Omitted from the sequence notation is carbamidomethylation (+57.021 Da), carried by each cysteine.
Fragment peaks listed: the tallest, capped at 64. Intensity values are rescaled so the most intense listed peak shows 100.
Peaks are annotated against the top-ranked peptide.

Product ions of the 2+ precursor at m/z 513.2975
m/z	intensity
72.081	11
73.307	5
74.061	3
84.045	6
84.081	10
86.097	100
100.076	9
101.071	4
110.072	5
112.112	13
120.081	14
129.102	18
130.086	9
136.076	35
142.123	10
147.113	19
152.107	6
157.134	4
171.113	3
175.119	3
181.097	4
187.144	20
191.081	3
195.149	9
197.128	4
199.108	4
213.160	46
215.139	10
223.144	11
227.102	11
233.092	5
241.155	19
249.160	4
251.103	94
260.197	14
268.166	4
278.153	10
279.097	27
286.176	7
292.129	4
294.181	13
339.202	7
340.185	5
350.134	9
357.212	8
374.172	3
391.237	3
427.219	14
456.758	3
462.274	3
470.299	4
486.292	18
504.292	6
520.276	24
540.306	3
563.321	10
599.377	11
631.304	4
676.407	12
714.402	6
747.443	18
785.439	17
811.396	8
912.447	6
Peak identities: y1 +K (147.113), y2 +L (260.197), y4 +PE (486.292), y5 +L (599.377), y6 +D (714.402), y7 +A (785.439), b2 +[+26.0157]-LT (241.155), b4 +AD (427.219), b5 +L (540.306), y1-H2O (129.102), y1-NH3 (130.086), b2-H2O (223.144), b3-H2O (294.181), a1 (112.112), a2 (213.160), p-H2O++ (504.292), internal LPE (340.185), T immonium (74.061), E-H2O immonium (84.045), K-NH3 immonium (84.081), L/I immonium (86.097)
Leading candidate: [+26.0157]-LTADLPELK (85%) / anything else (15%)
Theoretical neutral mass: 1024.5805 Da | Precursor mass error: -0.0 ppm | Intensity explained: 44% | Backbone bonds with an ion: 6 of 8 | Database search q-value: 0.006 | Protein match: Vitellogenin (NEMVEDRAFT_v1g205229, A7S177) | Protein positions: 1184-1192 | Organism: Nematostella vectensis | Stretches of unproven order: L1-T2, P6-E7

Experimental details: Organism: Nematostella vectensis. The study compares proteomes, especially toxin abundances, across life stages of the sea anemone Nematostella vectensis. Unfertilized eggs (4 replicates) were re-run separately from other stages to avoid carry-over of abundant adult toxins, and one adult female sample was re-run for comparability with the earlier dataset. The proteins had been digested by trypsin. For these measurements the instrument was Q Exactive and fragmentation was done by HCD.